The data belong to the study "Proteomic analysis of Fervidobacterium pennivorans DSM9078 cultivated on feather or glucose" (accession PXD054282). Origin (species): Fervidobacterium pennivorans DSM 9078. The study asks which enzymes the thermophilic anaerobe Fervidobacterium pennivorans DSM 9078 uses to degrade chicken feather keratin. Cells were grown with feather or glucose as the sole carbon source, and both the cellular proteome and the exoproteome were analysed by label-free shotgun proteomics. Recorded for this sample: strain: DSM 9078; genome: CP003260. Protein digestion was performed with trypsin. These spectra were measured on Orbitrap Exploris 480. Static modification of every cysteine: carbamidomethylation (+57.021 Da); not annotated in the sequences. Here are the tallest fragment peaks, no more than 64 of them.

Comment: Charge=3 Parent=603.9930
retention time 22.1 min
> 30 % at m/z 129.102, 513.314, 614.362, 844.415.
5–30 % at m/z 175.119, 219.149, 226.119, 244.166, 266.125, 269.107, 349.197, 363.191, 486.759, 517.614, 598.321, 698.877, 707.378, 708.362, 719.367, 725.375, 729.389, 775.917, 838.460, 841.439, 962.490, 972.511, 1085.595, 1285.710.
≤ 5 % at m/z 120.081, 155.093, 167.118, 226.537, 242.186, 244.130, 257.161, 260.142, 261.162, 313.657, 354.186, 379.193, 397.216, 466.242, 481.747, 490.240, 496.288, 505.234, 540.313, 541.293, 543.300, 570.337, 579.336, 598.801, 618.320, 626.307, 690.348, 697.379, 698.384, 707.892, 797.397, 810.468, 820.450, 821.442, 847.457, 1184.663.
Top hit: KMHQTVIKDDTPQIR, near certain, 99%
Modifications: none
Formula: C77H132N24O24S
Theoretical neutral mass: 1808.9567 Da
Matched intensity: 63%
Cleavages seen: 11 of 14
From protein: Large ribosomal subunit protein uL30 (rpmD, H9UD79)
Organism: Fervidobacterium pennivorans
Neutral mass: 1808.957 Da
Stretches of unproven order: H3-Q4, P12-I14
What each peak is: y7 (844.415), y5 (614.362), y4 (513.314), y8 (972.511), y6 (729.389), y1 (175.119), y13^2+ (775.917), b6 (725.375), y9 (1085.595), b7 (838.460), y8^2+ (486.759), HQ internal (266.125), y14^2+ (841.439), y13^3+ (517.614), MH internal (269.107), y11 (1285.710), b6^2+ (363.191), PQ internal (226.119), y12-NH3^2+ (698.877), precursor-NH3^3+ (598.321), KD internal (244.130), b5^2+ (313.657), IK internal (242.186), b2 (260.142), b5 (626.307), y10 (1184.663), y4^2+ (257.161), HQTV internal (466.242), y4-NH3 (496.288), y12-H2O^2+ (698.384), b9^2+ (541.293), b6-H2O^2+ (354.186), b3-H2O (379.193), y9^2+ (543.300), b7-H2O (820.450), a7 (810.468), a6 (697.379)